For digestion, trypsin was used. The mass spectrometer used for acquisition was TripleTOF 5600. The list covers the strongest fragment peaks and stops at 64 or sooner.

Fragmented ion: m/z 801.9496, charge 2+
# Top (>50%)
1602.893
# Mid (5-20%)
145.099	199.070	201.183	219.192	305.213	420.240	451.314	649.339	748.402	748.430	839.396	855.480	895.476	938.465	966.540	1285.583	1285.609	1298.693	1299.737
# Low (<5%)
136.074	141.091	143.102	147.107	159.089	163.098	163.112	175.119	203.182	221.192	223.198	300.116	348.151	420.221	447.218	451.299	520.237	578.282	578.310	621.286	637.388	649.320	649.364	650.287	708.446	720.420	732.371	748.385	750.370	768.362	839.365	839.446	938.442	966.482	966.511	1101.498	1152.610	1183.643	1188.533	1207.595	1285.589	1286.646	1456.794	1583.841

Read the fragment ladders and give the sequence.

The precursor, m/z 801.9496 with charge state 2+, has neutral mass 1601.885 Da.

y fragments, read from the C-terminus, starting with one water and one proton (19.018):
y1 451.314: +432.296 = K(+304.21)
y2 637.388: +186.074 = W
y4 855.480: +218.092 = tentatively A + F, or A + M(+15.99), or M + S, order unknown
Step from the last y ion to MH+: 747.41 = a gap of unknown composition

b ions: N-terminus first, starting mass one proton (1.007):
b1 420.240: +419.233 = D with the terminal +304.21
b3 578.310: +158.070 = tentatively A + S, or G + T, order unknown
b4 649.339: +71.029 = A
b5 748.402: +99.063 = V
b6 895.476: +147.074 = F
b7 966.511: +71.035 = A
b8 1152.610: +186.099 = W
From the end of the b ladder to the whole peptide (MH+, less water): 432.27 = K(+304.21)

Result: [iTRAQ8plex]-D<gap 158.070>AVFAWK[iTRAQ8plex], incomplete where a mass is shown.

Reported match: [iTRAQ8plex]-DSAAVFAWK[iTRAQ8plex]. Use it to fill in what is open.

Gap 158.070 -> SA (158.069)
Its calculated mass is 1601.903 Da, and the precursor gives 1601.885.

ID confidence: confident, 99%
Peak identities:
y1	451.314
y2	637.388
y3	708.446
y4	855.480
b1	420.240
b3	578.310
b4	649.339
b5	748.402
b6	895.476
b7	966.511
b8	1152.610
precursor	1602.893
immonium W	159.089
whole tag	305.213